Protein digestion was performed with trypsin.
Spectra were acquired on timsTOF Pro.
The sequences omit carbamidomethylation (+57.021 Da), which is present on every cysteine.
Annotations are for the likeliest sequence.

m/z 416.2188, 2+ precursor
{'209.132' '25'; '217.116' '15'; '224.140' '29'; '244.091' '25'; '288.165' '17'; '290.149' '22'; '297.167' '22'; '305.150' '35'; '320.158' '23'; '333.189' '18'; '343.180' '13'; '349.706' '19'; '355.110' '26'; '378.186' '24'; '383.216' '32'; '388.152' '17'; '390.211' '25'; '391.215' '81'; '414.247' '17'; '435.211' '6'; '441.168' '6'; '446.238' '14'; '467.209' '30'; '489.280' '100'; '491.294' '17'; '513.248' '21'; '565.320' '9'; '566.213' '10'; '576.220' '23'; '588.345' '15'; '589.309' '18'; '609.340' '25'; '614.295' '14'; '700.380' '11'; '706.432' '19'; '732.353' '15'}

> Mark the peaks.
333.189  y2+ +WK
390.211  y3+ +G
489.280  y4+ +V
588.345  y5+ +V
244.091  b2+ +DQ

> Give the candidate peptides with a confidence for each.
DQVVGWK
ID confidence: probable

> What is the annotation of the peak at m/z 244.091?
m/z 244.091 is b2+: the first 2 residues (DQ), charge 1+.

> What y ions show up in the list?
y2, y3, y4 and y5.